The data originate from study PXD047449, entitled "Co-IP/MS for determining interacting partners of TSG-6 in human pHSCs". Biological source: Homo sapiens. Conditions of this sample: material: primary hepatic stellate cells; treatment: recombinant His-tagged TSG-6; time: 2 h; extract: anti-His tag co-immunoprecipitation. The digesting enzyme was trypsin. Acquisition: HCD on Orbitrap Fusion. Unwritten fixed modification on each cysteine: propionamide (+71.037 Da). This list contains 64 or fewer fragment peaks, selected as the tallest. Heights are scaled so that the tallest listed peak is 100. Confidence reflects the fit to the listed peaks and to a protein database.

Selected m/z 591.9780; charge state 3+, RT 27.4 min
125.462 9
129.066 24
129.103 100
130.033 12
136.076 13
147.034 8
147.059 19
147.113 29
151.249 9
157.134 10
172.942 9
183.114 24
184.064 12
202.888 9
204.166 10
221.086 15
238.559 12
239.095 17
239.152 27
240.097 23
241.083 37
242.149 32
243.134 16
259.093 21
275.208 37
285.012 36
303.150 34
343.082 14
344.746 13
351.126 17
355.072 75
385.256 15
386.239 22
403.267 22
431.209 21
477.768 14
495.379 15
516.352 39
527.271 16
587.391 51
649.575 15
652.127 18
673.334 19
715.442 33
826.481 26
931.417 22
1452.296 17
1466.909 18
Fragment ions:
- 147.113: y(1)
- 275.208: y(2)
- 403.267: y(3)
- 516.352: y(4)
- 587.391: y(5)
- 715.442: y(6)
- 303.150: b(2)
- 431.209: b(3)
- 673.334: b(5)
- 931.417: b(7)
- 129.103: y(1)-H2O
- 385.256: y(3)-H2O
- 386.239: y(3)-NH3
- 826.481: y(7)-NH3
- 477.768: y(8)-H2O 2+
- 527.271: b(4)-NH3
- 147.059: a(1)
Ranked matches: {"CKQLEEEQQALQKK": "high, 99%"}
Modifications: only the fixed ones
Chemical formula: C74H128N22O26S
Theoretical neutral mass: 1772.9091 Da
Backbone bonds with an ion: 10 of 13
From protein: Tropomyosin beta chain (TPM2, P07951)
Residues: 36-49
Observed mass: 1772.912 Da